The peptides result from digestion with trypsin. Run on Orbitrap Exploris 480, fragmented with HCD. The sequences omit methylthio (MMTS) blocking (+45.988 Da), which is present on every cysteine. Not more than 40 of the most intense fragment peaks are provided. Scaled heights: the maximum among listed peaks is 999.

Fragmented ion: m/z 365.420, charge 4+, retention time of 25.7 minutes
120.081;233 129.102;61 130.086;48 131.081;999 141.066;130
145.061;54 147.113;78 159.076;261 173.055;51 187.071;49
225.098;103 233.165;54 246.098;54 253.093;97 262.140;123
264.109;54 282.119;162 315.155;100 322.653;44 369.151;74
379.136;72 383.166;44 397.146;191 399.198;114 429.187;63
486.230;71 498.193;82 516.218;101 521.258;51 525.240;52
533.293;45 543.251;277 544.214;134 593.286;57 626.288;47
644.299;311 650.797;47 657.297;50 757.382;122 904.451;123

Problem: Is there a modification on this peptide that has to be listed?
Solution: None.

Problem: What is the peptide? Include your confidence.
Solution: SADGSHFITGSHDK - 99%

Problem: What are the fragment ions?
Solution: F immonium (120.081) | y1-H2O (129.102) | y1-NH3 (130.086) | a2 (131.081) | b2-H2O (141.066) | internal GS (145.061) | y1 (147.113) | b2 (159.076) | internal DG (173.055) | internal AD (187.071) | internal SH (225.098) | internal HD (253.093) | y2 (262.140) | internal GSH-H2O (264.109) | internal GSH (282.119) | y6 2+ (322.653) | internal TGSH (383.166) | internal DGSH (397.146) | y3 (399.198) | internal GSHF (429.187) | y4 (486.230) | y9 2+ (521.258) | y5-H2O (525.240) | y5 (543.251) | y11 2+ (593.286) | y6-H2O (626.288) | y6 (644.299) | y12 2+ (650.797) | y7 (757.382) | y8 (904.451)

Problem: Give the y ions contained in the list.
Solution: y1, y2, y3, y4, y5, y6, y7, y8, y9, y11 and y12.

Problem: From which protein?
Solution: Eukaryotic translation initiation factor 3 subunit I (AXG93_4022s1010, A0A176VZ51), residues 200 to 213.